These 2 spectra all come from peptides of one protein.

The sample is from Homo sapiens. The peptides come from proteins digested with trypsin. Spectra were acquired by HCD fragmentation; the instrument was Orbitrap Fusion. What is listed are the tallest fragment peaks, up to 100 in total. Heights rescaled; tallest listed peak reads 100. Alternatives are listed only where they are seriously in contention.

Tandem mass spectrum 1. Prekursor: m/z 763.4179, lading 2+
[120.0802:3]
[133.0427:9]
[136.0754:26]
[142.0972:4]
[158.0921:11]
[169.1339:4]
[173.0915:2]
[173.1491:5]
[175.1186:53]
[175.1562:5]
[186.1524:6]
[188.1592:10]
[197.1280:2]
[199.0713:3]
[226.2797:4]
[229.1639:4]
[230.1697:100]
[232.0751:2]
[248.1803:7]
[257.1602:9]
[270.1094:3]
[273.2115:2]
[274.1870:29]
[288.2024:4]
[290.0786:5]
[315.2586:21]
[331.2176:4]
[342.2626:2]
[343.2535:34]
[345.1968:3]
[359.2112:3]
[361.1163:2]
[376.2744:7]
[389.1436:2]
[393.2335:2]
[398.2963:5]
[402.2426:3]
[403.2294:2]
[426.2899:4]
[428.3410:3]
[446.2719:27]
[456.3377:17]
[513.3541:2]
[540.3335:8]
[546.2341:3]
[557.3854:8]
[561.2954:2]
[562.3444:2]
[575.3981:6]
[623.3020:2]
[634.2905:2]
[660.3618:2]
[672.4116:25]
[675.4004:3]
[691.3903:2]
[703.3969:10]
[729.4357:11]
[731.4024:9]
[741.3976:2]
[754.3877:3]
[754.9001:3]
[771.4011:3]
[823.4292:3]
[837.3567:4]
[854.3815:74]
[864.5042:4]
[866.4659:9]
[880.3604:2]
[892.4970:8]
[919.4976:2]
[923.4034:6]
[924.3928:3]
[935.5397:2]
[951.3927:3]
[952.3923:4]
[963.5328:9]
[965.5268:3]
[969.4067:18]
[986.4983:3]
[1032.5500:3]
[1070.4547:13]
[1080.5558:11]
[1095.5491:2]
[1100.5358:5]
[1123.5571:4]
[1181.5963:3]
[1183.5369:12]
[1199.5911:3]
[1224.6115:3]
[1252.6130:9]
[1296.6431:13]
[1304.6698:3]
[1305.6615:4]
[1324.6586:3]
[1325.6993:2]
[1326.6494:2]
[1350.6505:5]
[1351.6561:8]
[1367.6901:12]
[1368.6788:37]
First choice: [+229.1629]-PVNYYVDTAVR [fairly confident]
Matched peaks: whole tag (230.17), y(1) (175.12), y(2) (274.19), y(4) (446.27), Y immonium (136.08), b(7) (1080.56), y(1)-17 (158.09), b(4) (703.40), y(2)-17 (257.16), b(5) (866.47), b(3) (540.33), a(2) (398.30), y(9) (1100.54), b(2) (426.29), y(8) (986.50), a(4) (675.40), b(6) (965.53), prec-17^2 (754.90), b(8) (1181.60), y(7) (823.43), y(5) (561.30), y(6) (660.36)

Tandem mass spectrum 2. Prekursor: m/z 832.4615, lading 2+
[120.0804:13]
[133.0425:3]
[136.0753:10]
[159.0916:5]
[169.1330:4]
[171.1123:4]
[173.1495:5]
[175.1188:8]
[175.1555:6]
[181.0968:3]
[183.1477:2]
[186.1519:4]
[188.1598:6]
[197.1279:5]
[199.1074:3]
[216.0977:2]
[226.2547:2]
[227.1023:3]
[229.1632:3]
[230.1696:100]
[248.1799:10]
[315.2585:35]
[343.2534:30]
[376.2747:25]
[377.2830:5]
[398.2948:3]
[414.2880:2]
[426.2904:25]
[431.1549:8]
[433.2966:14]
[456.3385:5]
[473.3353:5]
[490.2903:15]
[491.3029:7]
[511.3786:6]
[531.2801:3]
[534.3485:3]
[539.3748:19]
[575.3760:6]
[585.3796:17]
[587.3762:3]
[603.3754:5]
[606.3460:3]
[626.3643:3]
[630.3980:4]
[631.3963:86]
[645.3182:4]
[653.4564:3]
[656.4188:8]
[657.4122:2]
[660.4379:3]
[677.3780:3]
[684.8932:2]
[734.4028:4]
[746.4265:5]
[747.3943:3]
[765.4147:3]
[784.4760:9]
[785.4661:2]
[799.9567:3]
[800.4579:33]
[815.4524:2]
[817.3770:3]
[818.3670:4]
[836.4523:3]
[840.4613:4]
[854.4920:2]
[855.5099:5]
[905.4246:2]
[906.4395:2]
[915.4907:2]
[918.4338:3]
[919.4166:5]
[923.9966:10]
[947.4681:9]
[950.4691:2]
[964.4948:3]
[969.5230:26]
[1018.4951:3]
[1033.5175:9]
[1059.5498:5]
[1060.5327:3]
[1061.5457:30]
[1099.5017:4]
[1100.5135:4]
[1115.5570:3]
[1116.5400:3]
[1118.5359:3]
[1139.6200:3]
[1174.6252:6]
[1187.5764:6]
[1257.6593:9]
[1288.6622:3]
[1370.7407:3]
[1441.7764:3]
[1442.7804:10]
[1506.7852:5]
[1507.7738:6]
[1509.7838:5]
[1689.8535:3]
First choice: [+229.1629]-IM[+15.9949]LPW[+31.9898]DPTGK[+229.1629] [fairly confident]
Matched peaks: whole tag (230.17), y(4) (631.40), a(1) (315.26), prec-64^2 (800.46), y(7) (1061.55), b(1) (343.25), b(6)-64 (969.52), b(2)-64 (426.29), y(1) (376.27), b(3)-64 (539.37), b(2) (490.29), y(2) (433.30), y(6)-17 (947.47), b(6) (1033.52), int. PW[+31.9898]D (431.15), y(8) (1174.63), a(3) (575.38), b(3) (603.38), y(5) (746.43), W immonium (159.09), b(9) (1288.66), y(3) (534.35), y(7)^2 (531.28), y(6) (964.49), b(5)-64 (854.49)

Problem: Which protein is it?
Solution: Small ribosomal subunit protein uS3 (RPS3, P23396).

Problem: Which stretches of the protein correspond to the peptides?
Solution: PVNYYVDTAVR (163-173), IMLPWDPTGK (188-197).

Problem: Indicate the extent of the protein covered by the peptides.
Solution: 21 of 243 residues, which is 9%.